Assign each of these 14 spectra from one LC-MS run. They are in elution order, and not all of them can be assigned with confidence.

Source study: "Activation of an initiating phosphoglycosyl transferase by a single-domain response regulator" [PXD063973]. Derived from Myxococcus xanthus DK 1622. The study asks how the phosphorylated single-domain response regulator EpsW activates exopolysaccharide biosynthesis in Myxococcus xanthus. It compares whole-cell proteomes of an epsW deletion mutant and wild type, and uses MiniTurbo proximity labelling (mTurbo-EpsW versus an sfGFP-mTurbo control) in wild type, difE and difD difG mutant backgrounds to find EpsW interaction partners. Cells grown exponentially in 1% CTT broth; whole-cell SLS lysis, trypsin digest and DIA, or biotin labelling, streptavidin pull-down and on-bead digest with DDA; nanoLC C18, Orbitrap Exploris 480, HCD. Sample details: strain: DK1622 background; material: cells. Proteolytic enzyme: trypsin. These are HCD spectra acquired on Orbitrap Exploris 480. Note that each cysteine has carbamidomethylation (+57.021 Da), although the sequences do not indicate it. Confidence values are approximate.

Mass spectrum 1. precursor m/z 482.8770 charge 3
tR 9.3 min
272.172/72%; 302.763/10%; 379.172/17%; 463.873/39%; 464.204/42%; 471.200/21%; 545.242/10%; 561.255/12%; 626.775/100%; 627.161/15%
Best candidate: GHYRGEGECEPR (fairly confident, 90%)
Formula: C58H87N21O21S
Explained intensity: 86%
Protein: Lipoprotein (MXAN_7333, Q1CVX7)
Termini: one end was not made by the enzyme
Explained peaks: 272.172 -> y2; 561.255 -> y4; 545.242 -> y9^2; 626.775 -> y10^2; 463.873 -> y11^3; 379.172 -> b7^2; 464.204 -> y11^3 isotope

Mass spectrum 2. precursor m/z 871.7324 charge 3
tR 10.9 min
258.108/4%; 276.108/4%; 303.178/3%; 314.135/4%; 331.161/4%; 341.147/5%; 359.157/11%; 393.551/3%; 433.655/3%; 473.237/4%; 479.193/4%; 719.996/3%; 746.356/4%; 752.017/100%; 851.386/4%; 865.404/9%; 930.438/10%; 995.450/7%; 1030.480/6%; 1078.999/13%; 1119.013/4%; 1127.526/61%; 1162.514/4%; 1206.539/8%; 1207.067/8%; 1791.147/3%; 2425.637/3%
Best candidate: AEGTPPAEGSEQRAEGTPAAEGSEQR picked at isotope +1 (fairly confident, 90%)
Formula: C104H166N34O45
Explained intensity: 46%
Protein: ParBC domain-containing protein (padC, Q1D3H3)
Explained peaks: 303.178 -> y2; 930.438 -> y18^2; 1030.480 -> y20^2; 1078.999 -> y21^2; 1127.526 -> y22^2; 1206.539 -> y24^2; 258.108 -> b3; 359.157 -> b4; 1119.013 -> y22-NH3^2; 341.147 -> b4-H2O; 331.161 -> a4; 865.404 -> precursor-H2O^3

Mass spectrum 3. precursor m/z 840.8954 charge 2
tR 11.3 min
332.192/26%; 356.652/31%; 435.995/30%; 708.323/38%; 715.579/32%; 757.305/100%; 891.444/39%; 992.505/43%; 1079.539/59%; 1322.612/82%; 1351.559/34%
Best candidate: MVQDQSTSNASSIGQK (fairly confident, 90%)
Formula: C66H113N21O28S
Explained intensity: 48%
Protein: Aminotransferase (MXAN_3386, Q1D6Z0)
Termini: one end was not made by the enzyme
Explained peaks: 332.192 -> y3; 891.444 -> y9; 992.505 -> y10; 1079.539 -> y11; 1322.612 -> y13

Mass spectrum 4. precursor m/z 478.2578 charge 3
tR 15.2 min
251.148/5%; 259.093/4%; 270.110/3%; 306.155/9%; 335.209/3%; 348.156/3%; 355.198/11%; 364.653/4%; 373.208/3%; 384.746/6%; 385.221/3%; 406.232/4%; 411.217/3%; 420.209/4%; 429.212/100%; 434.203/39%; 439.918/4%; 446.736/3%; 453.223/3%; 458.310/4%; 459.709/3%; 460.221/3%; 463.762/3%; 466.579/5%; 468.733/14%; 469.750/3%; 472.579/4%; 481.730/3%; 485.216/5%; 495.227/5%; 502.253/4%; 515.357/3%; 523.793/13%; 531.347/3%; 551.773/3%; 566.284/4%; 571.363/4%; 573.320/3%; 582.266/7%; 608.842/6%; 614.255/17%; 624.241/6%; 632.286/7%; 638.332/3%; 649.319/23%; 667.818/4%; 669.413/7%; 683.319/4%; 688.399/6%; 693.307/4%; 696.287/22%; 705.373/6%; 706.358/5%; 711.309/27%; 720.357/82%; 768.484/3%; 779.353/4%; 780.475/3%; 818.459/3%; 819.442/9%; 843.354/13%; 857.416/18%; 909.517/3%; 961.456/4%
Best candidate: N[+0.9840]TAVHEAGHALLAK (fairly confident, 85%)
Formula: C62H101N19O20
Explained intensity: 9%
Protein: ATP-dependent zinc metalloprotease FtsH (ftsH, Q1D491)
Explained peaks: 515.357 -> y5; 780.475 -> y8; 909.517 -> y9; 523.793 -> y10^2; 608.842 -> y12^2; 406.232 -> y12^3; 439.918 -> y13^3; 459.709 -> b9^2; 495.227 -> b10^2; 551.773 -> b11^2; 270.110 -> b3-H2O; 472.579 -> precursor-NH3^3

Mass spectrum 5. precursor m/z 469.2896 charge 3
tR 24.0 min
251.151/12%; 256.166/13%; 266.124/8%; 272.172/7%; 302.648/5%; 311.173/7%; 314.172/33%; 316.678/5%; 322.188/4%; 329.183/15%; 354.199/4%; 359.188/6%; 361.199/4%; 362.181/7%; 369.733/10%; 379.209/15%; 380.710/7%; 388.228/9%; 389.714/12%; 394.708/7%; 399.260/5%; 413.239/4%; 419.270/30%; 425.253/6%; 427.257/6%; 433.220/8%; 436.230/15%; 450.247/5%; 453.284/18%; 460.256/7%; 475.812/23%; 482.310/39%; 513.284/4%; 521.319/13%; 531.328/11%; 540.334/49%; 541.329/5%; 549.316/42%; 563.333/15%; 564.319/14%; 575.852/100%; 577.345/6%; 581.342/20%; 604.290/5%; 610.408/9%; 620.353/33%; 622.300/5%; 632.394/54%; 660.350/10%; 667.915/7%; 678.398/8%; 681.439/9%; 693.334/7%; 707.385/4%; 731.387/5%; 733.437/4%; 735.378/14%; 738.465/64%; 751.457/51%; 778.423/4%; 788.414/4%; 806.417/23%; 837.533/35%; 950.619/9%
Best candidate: AALAEIVGAKPLPR (confident, 99%)
Formula: C64H112N18O17
Explained intensity: 51%
Protein: DNA topoisomerase domain protein (MXAN_1532, Q1DC39)
Termini: one end was not made by the enzyme
Explained peaks: 272.172 -> y2; 482.310 -> y4; 610.408 -> y5; 681.439 -> y6; 738.465 -> y7; 369.733 -> y7^2; 837.533 -> y8; 419.270 -> y8^2; 950.619 -> y9; 475.812 -> y9^2; 540.334 -> y10^2; 575.852 -> y11^2; 632.394 -> y12^2; 667.915 -> y13^2; 256.166 -> b3; 531.328 -> y10-H2O^2; 314.172 -> LAE internal; 413.239 -> AEIV internal; 427.257 -> LAEI internal

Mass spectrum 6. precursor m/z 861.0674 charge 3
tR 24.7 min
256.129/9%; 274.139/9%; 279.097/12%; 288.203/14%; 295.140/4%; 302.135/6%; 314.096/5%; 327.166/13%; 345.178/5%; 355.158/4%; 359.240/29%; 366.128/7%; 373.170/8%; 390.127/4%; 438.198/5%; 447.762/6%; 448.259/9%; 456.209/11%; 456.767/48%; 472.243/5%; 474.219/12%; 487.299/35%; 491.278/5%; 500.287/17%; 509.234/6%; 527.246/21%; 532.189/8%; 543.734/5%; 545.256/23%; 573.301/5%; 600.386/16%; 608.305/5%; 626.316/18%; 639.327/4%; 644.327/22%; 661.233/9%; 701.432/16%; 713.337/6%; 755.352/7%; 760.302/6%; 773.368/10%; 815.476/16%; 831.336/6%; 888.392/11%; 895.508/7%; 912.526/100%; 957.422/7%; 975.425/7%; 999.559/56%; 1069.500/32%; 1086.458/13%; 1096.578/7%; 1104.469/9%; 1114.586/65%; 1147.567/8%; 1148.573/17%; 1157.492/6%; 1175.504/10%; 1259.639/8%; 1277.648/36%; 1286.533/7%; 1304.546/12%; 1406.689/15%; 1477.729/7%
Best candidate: TATAEAVEDSEAEYDSPNTLQAIR (confident, 99%)
Formula: C107H169N29O45
Explained intensity: 84%
Protein: D-alanine-D-alanine ligase family protein (MXAN_4097, Q1D4Z8)
Termini: one end was not made by the enzyme
Explained peaks: 288.203 -> y2; 359.240 -> y3; 487.299 -> y4; 600.386 -> y5; 701.432 -> y6; 815.476 -> y7; 912.526 -> y8; 456.767 -> y8^2; 999.559 -> y9; 500.287 -> y9^2; 1114.586 -> y10; 1277.648 -> y11; 639.327 -> y11^2; 1406.689 -> y12; 1477.729 -> y13; 274.139 -> b3; 345.178 -> b4; 474.219 -> b5; 545.256 -> b6; 644.327 -> b7; 773.368 -> b8; 888.392 -> b9; 975.425 -> b10; 1104.469 -> b11; 1175.504 -> b12; 1304.546 -> b13; 895.508 -> y8-NH3; 447.762 -> y8-H2O^2; 491.278 -> y9-H2O^2; 1096.578 -> y10-H2O; 1259.639 -> y11-H2O; 256.129 -> b3-H2O; 327.166 -> b4-H2O; 456.209 -> b5-H2O; 527.246 -> b6-H2O; 626.316 -> b7-H2O; 755.352 -> b8-H2O; 957.422 -> b10-H2O; 1086.458 -> b11-H2O; 1157.492 -> b12-H2O; 1286.533 -> b13-H2O; 279.097 -> YD internal; 302.135 -> TAE internal; 366.128 -> YDS internal; 373.170 -> ATAE internal

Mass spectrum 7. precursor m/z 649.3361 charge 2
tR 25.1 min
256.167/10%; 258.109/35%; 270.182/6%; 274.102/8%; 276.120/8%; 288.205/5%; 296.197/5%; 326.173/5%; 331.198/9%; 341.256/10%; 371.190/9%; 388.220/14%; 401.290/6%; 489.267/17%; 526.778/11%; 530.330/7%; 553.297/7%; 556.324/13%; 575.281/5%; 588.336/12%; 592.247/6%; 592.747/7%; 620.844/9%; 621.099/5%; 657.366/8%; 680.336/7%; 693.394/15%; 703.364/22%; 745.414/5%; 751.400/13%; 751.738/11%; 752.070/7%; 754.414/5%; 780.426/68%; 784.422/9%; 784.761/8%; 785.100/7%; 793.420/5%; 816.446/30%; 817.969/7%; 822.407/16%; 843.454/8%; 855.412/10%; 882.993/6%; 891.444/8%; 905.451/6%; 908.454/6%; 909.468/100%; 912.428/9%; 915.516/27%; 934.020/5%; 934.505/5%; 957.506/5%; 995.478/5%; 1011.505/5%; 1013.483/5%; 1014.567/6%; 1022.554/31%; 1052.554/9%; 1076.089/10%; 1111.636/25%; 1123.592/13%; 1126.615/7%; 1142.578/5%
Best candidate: SSTLESYELIR (confident, 99%)
Formula: C56H92N14O21
Explained intensity: 39%
Protein: Uncharacterized protein (MXAN_3056, Q1D7V9)
Termini: one end was not made by the enzyme
Explained peaks: 288.205 -> y2; 401.290 -> y3; 530.330 -> y4; 693.394 -> y5; 780.426 -> y6; 909.468 -> y7; 1022.554 -> y8; 1123.592 -> y9; 276.120 -> b3; 553.297 -> y9-H2O^2; 258.109 -> b3-H2O; 371.190 -> b4-H2O

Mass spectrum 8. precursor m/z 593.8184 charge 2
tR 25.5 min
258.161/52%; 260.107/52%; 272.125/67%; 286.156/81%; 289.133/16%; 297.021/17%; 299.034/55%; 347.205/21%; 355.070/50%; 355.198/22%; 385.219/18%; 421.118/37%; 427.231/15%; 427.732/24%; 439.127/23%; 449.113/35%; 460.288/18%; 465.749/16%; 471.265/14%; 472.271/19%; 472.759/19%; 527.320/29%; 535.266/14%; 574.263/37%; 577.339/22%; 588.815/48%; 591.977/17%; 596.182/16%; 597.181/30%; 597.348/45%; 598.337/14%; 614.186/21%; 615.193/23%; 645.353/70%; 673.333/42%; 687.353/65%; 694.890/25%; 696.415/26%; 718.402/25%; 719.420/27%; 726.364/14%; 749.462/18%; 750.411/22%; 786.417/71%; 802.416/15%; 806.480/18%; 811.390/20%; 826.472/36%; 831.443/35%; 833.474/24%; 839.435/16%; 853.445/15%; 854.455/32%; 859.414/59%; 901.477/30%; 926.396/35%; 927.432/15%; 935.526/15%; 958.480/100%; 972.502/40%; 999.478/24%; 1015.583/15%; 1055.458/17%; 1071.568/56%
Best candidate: VWVCKGEVLP (confident, 99%)
Formula: C55H87N13O14S
Explained intensity: 20%
Protein: Small ribosomal subunit protein uS3 (rpsC, Q1D769)
Termini: one end was not made by the enzyme
Explained peaks: 802.416 -> y7; 901.477 -> y8; 286.156 -> b2; 385.219 -> b3; 859.414 -> b7; 958.480 -> b8; 1071.568 -> b9; 258.161 -> a2

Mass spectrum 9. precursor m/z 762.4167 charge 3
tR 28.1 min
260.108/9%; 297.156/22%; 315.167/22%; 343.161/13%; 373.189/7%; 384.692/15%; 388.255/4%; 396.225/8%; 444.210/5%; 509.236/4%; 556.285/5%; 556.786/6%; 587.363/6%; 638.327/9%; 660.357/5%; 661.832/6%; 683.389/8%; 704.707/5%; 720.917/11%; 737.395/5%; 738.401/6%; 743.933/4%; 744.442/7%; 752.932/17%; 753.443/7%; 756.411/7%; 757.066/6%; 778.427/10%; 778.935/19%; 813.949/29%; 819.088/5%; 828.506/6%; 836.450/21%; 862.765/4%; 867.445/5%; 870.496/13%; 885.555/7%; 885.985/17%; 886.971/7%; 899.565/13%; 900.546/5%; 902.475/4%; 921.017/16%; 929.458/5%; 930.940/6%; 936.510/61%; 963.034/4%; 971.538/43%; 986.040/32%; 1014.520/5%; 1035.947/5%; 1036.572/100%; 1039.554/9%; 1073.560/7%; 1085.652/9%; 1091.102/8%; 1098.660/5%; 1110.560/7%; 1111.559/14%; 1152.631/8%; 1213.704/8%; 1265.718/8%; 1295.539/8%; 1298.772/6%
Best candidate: DAGVTTIADGGLQSVAQINAVKR picked at isotope +1 (fairly confident, 90%)
Formula: C96H166N30O34
Explained intensity: 29%
Protein: Lipoprotein (MXAN_3896, Q1D5J7)
Explained peaks: 587.363 -> y5; 828.506 -> y7; 1085.652 -> y10; 1213.704 -> y11; 720.917 -> y14^2; 778.427 -> y15^2; 813.949 -> y16^2; 870.496 -> y17^2; 921.017 -> y18^2; 971.538 -> y19^2; 343.161 -> b4; 444.210 -> b5; 963.034 -> y19-NH3^2; 315.167 -> a4; 756.411 -> precursor-NH3^3; 778.935 -> y15^2 isotope

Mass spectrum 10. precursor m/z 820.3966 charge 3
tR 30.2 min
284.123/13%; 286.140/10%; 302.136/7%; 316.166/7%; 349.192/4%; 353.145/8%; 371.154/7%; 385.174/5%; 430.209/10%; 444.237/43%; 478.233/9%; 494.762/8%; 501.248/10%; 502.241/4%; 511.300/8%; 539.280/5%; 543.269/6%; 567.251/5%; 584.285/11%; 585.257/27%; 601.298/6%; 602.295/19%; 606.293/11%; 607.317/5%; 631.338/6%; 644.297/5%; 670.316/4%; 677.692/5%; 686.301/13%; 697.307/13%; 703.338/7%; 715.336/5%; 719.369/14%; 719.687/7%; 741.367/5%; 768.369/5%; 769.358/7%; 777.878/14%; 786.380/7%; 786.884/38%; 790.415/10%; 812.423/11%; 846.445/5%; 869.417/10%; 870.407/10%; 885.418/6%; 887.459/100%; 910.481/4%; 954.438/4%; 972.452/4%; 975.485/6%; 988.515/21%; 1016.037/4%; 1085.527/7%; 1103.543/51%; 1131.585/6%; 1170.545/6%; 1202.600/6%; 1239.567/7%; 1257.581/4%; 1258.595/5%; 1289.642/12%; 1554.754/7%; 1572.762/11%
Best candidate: EGVPFANATPN[+0.9840]ASVDTPALQEMAK (fairly confident, 95%)
Formula: C106H167N27O38S
Explained intensity: 76%
Protein: Myo-inositol-1-phosphate synthase (MXAN_0452, Q1DF51)
Explained peaks: 349.192 -> y3; 478.233 -> y4; 606.293 -> y5; 790.415 -> y7; 887.459 -> y8; 444.237 -> y8^2; 988.515 -> y9; 494.762 -> y9^2; 1103.543 -> y10; 1202.600 -> y11; 1289.642 -> y12; 1572.762 -> y15; 786.884 -> y15^2; 286.140 -> b3; 601.298 -> b6; 715.336 -> b7; 786.380 -> b8; 1170.545 -> b12; 1257.581 -> b13; 1085.527 -> y10-H2O; 543.269 -> y10-H2O^2; 1554.754 -> y15-H2O; 777.878 -> y15-H2O^2; 768.369 -> b8-H2O; 769.358 -> b8-NH3; 869.417 -> b9-H2O; 870.407 -> b9-NH3; 1239.567 -> b13-H2O; 284.123 -> PN[+0.9840]A internal; 302.136 -> SVD internal; 316.166 -> PFA internal; 371.154 -> PN[+0.9840]AS internal; 385.174 -> ATPN[+0.9840] internal; 430.209 -> PFAN internal; 501.248 -> PFANA internal; 539.280 -> PALQE internal; 585.257 -> PN[+0.9840]ASVD internal; 602.295 -> PFANAT internal; 1258.595 -> b13 isotope

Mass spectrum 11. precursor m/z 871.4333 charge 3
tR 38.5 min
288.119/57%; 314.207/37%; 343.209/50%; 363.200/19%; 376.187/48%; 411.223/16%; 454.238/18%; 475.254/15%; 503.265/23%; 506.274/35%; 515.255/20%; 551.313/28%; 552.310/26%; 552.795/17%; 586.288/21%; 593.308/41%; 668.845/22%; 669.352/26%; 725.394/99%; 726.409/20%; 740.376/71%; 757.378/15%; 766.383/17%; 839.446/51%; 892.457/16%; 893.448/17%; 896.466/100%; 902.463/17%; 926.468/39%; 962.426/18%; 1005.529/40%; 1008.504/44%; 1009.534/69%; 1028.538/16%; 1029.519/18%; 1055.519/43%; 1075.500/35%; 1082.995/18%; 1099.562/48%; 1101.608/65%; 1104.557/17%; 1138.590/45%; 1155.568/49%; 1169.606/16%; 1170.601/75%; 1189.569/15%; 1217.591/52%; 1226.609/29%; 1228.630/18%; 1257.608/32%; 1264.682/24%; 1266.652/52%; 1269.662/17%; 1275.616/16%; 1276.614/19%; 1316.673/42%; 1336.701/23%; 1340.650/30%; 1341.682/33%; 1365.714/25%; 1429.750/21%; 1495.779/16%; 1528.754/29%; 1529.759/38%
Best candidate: MN[+0.9840]GLLESSELLSPALESNPLGDPAR picked at isotope +1 (fairly confident, 90%)
Formula: C111H183N29O41S
Explained intensity: 27%
Protein: Esterase (MXAN_4392, Q1D458)
Explained peaks: 343.209 -> y3; 515.255 -> y5; 725.394 -> y7; 363.200 -> y7^2; 839.446 -> y8; 926.468 -> y9; 1055.519 -> y10; 1336.701 -> y13; 668.845 -> y13^2; 962.426 -> b9; 1075.500 -> b10; 1275.616 -> b12; 411.223 -> y8-H2O^2; 1257.608 -> b12-H2O; 314.207 -> LLS internal; 669.352 -> y13^2 isotope; 1276.614 -> b12 isotope

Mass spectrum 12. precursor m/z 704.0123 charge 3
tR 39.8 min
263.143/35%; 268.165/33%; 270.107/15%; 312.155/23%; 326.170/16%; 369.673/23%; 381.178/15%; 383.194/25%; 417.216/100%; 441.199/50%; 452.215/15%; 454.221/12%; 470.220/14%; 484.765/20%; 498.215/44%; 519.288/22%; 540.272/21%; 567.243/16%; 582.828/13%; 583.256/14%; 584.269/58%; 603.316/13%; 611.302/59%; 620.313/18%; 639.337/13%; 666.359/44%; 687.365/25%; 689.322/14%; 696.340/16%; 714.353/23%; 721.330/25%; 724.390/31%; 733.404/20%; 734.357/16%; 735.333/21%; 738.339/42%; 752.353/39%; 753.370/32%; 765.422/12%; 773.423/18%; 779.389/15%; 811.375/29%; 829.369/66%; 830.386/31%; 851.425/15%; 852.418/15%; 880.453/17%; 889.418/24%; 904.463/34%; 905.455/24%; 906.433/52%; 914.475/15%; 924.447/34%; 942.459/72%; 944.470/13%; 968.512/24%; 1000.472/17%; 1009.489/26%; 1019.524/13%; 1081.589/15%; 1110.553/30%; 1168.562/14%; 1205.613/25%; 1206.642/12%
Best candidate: SMIGPDIDIPAPDVGTNPGIM (fairly confident, 90%)
Formula: C91H148N22O31S2
Explained intensity: 42%
Protein: Glu/Leu/Phe/Val dehydrogenase family protein (MXAN_4327, Q1D4C2)
Termini: one end was not made by the enzyme
Explained peaks: 263.143 -> y2; 417.216 -> y4; 689.322 -> y7; 1000.472 -> y10; 1168.562 -> y12; 714.353 -> b7; 829.369 -> b8; 942.459 -> b9; 1110.553 -> b11; 583.256 -> b6-H2O; 696.340 -> b7-H2O; 811.375 -> b8-H2O; 924.447 -> b9-H2O; 268.165 -> IGP internal; 270.107 -> GPD internal; 312.155 -> PDV internal; 326.170 -> PDI internal; 381.178 -> PAPD internal; 383.194 -> IGPD internal; 441.199 -> PDID internal; 470.220 -> PDVGT internal; 584.269 -> PDVGTN internal

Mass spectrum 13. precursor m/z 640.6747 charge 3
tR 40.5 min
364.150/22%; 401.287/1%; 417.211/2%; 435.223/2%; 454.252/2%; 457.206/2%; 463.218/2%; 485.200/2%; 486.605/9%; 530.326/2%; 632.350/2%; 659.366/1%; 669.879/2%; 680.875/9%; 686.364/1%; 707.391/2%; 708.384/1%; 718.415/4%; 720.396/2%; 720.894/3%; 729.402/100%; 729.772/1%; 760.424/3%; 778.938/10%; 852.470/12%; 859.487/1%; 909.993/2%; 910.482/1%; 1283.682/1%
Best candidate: none found

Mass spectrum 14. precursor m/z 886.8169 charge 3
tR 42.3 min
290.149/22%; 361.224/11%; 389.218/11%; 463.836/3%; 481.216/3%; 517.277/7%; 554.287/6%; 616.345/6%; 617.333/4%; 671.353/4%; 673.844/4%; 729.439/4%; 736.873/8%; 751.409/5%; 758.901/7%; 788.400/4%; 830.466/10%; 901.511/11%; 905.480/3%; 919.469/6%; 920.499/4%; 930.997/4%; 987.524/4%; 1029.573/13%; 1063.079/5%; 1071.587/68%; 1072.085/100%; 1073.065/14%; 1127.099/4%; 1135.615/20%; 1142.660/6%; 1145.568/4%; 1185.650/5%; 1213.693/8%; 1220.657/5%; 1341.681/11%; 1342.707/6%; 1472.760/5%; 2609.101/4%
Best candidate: no reliable match